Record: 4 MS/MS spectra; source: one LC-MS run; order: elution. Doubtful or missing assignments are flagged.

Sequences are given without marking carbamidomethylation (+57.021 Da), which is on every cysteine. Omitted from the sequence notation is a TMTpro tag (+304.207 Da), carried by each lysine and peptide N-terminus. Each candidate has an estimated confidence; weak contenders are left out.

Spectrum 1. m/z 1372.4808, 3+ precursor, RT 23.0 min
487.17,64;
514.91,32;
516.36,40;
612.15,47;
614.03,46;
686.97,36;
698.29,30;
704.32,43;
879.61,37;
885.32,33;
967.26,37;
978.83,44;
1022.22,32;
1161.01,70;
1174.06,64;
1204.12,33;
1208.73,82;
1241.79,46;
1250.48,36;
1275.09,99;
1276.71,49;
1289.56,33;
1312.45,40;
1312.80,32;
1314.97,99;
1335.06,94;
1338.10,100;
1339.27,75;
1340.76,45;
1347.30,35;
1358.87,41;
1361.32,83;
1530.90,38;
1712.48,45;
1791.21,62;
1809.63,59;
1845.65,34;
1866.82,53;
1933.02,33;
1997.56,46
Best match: no confident match

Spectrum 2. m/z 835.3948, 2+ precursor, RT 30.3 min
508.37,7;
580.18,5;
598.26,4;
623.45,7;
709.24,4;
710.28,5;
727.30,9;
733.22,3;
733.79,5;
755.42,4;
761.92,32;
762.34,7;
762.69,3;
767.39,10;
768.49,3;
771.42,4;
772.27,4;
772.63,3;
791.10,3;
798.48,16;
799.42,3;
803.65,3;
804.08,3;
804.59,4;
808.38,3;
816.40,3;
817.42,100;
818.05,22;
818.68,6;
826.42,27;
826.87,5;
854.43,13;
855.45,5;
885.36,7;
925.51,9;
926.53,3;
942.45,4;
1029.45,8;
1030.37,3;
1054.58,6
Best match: no reliable match

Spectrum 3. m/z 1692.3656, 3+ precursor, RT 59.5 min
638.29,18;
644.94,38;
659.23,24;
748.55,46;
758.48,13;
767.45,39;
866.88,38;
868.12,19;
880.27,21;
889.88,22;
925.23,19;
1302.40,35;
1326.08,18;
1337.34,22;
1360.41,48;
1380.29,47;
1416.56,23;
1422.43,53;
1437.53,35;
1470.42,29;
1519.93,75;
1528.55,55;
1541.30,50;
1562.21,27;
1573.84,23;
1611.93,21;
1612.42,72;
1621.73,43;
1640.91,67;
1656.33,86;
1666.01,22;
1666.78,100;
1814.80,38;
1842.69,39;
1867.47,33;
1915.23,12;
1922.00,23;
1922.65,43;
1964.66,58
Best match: not identified

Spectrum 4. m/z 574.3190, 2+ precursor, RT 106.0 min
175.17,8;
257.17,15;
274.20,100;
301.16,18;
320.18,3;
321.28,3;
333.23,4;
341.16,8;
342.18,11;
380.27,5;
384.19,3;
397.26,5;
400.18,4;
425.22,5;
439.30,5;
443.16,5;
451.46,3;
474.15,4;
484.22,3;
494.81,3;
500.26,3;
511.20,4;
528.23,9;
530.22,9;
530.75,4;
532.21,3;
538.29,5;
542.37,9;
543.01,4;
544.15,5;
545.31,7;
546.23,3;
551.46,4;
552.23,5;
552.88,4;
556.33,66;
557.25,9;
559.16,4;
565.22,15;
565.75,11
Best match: no reliable match

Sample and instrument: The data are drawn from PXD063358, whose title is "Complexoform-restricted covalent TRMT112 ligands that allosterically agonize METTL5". Organism of origin: Homo sapiens. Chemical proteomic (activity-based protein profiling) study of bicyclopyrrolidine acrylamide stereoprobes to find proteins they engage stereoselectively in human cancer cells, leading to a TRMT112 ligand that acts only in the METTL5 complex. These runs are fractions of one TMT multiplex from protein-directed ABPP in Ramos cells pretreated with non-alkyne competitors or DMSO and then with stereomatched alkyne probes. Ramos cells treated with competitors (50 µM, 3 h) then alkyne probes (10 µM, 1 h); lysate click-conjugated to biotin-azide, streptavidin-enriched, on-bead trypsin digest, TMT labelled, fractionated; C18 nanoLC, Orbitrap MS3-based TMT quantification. Proteolysis: trypsin. Fragmentation: CID. Fragment m/z values are accurate only to about 0.5.